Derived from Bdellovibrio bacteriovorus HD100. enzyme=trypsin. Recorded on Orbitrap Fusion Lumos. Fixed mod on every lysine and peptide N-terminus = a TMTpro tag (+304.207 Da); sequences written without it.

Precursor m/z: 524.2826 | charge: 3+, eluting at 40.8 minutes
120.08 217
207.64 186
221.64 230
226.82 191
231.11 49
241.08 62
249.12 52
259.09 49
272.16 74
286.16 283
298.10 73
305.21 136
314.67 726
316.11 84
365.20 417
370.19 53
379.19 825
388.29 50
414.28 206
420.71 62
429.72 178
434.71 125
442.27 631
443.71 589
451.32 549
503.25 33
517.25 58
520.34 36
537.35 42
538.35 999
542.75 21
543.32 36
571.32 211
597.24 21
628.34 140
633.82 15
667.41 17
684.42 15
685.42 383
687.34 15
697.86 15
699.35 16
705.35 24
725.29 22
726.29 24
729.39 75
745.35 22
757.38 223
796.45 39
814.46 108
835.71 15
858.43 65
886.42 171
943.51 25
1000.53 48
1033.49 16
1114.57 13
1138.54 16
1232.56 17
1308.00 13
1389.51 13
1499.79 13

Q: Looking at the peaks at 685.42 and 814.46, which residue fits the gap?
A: The spacing of 129.04 matches glutamate (E), whose residue mass is 129.04.

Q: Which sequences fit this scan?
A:
1. HEGEEFSK, very strong, 99%

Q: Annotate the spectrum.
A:
- F immonium, 120.08
- b1++, 221.64
- int. EE-H2O, 241.08
- int. EE, 259.09
- b2++, 286.16
- int. EGE-H2O, 298.10
- whole tag, 305.21
- b3++, 314.67
- int. EGE, 316.11
- b4-H2O++, 370.19
- b4++, 379.19
- a1, 414.28
- b5-H2O++, 434.71
- b1, 442.27
- b5++, 443.71
- y1, 451.32
- b6++, 517.25
- y2-H2O, 520.34
- y2, 538.35
- a2, 543.32
- b2, 571.32
- b3, 628.34
- y3-H2O, 667.41
- y3, 685.42
- a4, 729.39
- b4, 757.38
- y4-H2O, 796.45
- y4, 814.46
- a5, 858.43
- b5, 886.42
- y5, 943.51
- y6, 1000.53
- b6, 1033.49

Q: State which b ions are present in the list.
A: b1, b2, b3, b4, b5 and b6.

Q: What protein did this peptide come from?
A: Cation efflux system protein, AcrB/AcrD/AcrF family protein (Bd2226, Q6ML00), residues 915 to 922.

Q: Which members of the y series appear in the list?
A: y1, y2, y3, y4, y5 and y6.

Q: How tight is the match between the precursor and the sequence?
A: The expected m/z is 524.2834, making the error -1.6 ppm.